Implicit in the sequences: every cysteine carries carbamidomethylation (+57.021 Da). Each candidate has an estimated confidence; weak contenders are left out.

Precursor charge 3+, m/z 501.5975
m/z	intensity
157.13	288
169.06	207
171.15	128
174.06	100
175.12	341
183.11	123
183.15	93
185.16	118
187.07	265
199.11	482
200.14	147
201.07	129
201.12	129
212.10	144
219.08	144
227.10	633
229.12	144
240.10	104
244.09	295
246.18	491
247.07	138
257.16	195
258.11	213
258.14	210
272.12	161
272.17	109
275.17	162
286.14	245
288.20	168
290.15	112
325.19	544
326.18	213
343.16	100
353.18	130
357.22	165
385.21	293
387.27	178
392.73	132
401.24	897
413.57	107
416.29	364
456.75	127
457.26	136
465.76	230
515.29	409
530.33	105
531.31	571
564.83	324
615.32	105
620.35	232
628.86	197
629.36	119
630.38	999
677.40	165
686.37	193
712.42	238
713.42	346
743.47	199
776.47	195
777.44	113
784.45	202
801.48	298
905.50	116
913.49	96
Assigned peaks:
| m/z | ion |
|---|---|
| 175.12 | y1 +R |
| 272.17 | y2 +P |
| 801.48 | y6 |
| 401.24 | y6^2 |
| 465.76 | y7^2 +E |
| 515.29 | y8^2 +V |
| 564.83 | y9^2 +V |
| 628.86 | y10^2 +Q |
| 686.37 | y11^2 +D |
| 247.07 | b2 +MD |
| 784.45 | y6-17 |
| 392.73 | y6-17^2 |
| 913.49 | y7-17 |
| 456.75 | y7-18^2 |
| 620.35 | y10-17^2 |
| 219.08 | a2 |
| 343.16 | DQV internal |
| 457.26 | y7-18^2 iso1 |
First choice: MDQVVEPYIRPR (confidence 0.99)
Modifications: none
Chemical formula: C66H107N19O19S
Precursor error: -0.3 ppm
Cleavages seen: 8 of 11
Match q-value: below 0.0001
From protein: Uridylate kinase (pyrH, Q1LNF6)
Location: 105-116
Protein's organism: Cupriavidus metallidurans
Order not fixed by the main ion series: P7-R10

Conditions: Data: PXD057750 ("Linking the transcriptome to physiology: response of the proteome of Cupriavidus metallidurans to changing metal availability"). Species: Cupriavidus metallidurans CH34. Sample conditions: medium: Tris-buffered mineral salt medium with sodium gluconate. The enzyme used for digestion was trypsin. MS2 spectra: HCD, acquired on Orbitrap Exploris 480.